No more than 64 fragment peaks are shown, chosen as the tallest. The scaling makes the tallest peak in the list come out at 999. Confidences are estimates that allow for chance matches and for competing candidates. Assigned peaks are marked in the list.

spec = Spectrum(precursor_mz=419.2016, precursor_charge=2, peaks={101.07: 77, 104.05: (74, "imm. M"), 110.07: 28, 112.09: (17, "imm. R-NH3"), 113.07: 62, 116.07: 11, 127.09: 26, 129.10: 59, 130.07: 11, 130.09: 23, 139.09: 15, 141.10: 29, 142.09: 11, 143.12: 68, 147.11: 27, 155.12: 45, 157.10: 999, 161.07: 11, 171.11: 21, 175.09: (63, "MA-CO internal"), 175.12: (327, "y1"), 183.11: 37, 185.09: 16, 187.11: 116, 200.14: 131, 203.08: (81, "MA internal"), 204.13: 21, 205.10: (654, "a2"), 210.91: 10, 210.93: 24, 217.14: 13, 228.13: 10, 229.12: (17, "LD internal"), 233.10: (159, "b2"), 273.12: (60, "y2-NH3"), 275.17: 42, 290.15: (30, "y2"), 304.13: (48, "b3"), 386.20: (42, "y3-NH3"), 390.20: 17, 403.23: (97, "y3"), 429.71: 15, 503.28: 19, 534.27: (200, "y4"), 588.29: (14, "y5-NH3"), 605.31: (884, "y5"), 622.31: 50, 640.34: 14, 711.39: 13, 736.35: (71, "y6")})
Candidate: TMAMLDR [99%]
Mods: none; Elemental formula: C33H60N10O11S2; Theoretical neutral mass: 836.3884 Da; Precursor error: +0.2 ppm; Cleavages seen: 6 of 6; From protein: Protein translocase subunit SecA (secA, P28366); Neutral mass: 836.389 Da

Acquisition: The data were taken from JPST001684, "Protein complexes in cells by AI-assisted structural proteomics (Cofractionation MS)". Sample source (organism): Bacillus subtilis subsp. subtilis str. 168. Recorded for this sample: strain: 168. Proteins were digested with trypsin. The experiment used Q Exactive as its mass spectrometer.